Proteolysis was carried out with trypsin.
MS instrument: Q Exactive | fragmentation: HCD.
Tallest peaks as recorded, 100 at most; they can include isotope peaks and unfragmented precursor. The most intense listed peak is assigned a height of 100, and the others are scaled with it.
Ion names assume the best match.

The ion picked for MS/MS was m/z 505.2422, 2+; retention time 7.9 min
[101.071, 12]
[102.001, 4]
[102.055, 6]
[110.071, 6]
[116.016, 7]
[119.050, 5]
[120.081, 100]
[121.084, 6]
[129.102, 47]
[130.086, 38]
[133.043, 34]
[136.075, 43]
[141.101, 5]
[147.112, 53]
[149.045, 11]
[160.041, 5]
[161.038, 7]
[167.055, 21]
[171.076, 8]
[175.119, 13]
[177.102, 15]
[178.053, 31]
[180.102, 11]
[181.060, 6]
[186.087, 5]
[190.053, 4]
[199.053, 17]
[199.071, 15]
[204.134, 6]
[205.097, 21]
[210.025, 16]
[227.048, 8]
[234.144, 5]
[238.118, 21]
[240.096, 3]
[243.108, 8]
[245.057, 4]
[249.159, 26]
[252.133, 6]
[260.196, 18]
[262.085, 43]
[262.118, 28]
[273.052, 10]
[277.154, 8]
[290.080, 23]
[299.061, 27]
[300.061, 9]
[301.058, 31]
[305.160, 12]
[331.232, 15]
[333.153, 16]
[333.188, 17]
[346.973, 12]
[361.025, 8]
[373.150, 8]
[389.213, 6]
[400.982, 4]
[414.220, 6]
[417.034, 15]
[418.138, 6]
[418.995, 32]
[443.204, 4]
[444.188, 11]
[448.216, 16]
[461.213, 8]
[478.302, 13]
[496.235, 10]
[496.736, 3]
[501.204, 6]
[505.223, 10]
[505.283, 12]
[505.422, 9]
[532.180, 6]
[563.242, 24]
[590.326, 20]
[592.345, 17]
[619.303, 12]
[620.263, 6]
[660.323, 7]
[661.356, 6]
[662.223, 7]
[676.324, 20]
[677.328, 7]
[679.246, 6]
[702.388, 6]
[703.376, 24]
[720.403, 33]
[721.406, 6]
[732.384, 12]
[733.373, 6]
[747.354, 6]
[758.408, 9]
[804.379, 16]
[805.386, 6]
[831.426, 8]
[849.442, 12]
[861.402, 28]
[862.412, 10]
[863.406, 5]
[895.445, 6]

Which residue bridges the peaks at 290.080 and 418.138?
A residue mass of 128.059, that of glutamine (Q), matches the observed gap of 128.058.

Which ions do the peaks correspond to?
{"147.112": "y1 +K", "260.196": "y2 +I", "331.232": "y3 +A", "478.302": "y4 +F", "592.345": "y5 +N", "720.403": "y6 +Q", "849.442": "y7 +E", "290.080": "b2 +C[Carbamidomethyl]E", "418.138": "b3 +Q", "532.180": "b4 +N", "679.246": "b5 +F", "129.102": "y1-H2O", "130.086": "y1-NH3", "703.376": "y6-NH3", "831.426": "y7-H2O", "662.223": "b5-NH3", "133.043": "a1", "262.085": "a2", "496.235": "precursor-H2O++", "333.153": "internal NFA", "461.213": "internal QNFA", "101.071": "imm Q", "102.055": "imm E", "120.081": "imm F", "121.084": "imm F isotope", "496.736": "precursor-H2O++ isotope", "721.406": "y6 isotope"}

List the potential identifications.
C[Carbamidomethyl]EQNFAIK [99%]

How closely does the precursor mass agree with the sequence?
Referenced to the computed m/z of 505.2422, the error is 0.0 ppm.

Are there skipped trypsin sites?
No missed cleavages.